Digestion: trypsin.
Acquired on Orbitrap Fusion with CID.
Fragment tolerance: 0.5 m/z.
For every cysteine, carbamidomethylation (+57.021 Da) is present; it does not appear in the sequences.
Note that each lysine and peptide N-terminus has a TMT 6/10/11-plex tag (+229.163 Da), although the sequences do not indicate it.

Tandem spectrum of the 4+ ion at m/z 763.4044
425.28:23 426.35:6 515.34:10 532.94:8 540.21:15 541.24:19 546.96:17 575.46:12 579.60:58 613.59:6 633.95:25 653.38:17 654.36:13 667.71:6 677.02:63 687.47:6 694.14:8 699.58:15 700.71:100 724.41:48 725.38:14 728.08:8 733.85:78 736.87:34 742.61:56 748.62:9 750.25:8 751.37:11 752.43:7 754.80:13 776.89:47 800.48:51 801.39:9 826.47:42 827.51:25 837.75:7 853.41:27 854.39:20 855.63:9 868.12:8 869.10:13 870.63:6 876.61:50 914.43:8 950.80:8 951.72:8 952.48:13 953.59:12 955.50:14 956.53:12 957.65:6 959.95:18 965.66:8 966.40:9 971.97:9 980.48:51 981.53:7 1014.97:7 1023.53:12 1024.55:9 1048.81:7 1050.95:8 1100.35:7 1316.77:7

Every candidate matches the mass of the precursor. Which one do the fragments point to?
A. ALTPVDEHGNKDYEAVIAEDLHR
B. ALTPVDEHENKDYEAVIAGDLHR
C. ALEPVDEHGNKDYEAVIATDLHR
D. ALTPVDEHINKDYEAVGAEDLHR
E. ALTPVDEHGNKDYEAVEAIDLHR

E fits best.

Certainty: firm
Fragment matches:
* 425.28 = y3
* 540.21 = y4
* 653.38 = y5
* 724.41 = y6
* 853.41 = y7
* 952.48 = y8
* 1023.53 = y9
* 980.48 = y15^2
* 1048.81 = y16^2
* 699.58 = y16^3
* 742.61 = y17^3
* 515.34 = b3
* 826.47 = b6
* 955.50 = b7
* 546.96 = b8^2
* 575.46 = b9^2
* 541.24 = b11^3
* 579.60 = b12^3
* 633.95 = b13^3
* 1014.97 = b14^2
* 677.02 = b14^3
* 700.71 = b15^3
* 800.48 = b18^3
* 426.35 = y3 iso1
* 725.38 = y6 iso1
* 827.51 = b6 iso1
* 1024.55 = y9 iso1